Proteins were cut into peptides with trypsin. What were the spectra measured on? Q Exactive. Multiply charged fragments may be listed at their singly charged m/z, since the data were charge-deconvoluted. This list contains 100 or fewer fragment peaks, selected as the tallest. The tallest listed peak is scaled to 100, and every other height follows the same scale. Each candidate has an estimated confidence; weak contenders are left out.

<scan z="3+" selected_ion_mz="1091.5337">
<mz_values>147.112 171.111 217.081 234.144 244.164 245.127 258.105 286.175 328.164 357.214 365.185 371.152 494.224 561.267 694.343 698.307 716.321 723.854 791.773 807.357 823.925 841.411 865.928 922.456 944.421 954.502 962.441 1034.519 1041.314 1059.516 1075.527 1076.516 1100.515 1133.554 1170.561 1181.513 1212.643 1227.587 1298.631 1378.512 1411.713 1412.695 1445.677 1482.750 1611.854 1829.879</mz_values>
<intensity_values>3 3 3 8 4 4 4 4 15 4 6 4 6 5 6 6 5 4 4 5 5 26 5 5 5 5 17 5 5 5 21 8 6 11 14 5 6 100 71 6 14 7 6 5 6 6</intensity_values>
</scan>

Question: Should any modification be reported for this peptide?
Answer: Yes. The peptide carries the following: oxidation on M5.

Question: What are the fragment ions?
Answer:
- y1, 147.11
- y2, 234.14
- y3, 365.19
- y4, 494.22
- y6, 694.34
- y7, 841.41
- y8, 954.50
- y10, 1170.56
- y11, 1227.59
- y12, 1298.63
- y13, 1411.71
- y14, 1482.75
- y16 2+, 865.93
- b3, 286.18
- b4, 357.21
- b6, 561.27
- b10, 962.44
- b11, 1075.53
- b15, 1445.68
- b10-H2O, 944.42
- internal-LG, 171.11
- internal-DT, 217.08
- internal-PF, 245.13

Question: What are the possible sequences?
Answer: TAIAM(+15.99)GMAQALGPDTPFTAIAGSEIFSLEMSK
Probability: 90%
Lower-ranked matches: TAIAMGM(+15.99)AQALGPDTPFTAIAGSEIFSLEMSK 5%
The fragments leave the site open.

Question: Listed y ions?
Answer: y1, y2, y3, y4, y6, y7, y8, y10, y11, y12, y13, y14 and y16.

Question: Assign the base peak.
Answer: The peak at m/z 1227.587 is assigned to y11, which represents the last 11 residues (GSEIFSLEMSK), charge 1+.

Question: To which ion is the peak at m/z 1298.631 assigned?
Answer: m/z 1298.631 is identified as y12, representing the last 12 residues (AGSEIFSLEMSK), charge 1+.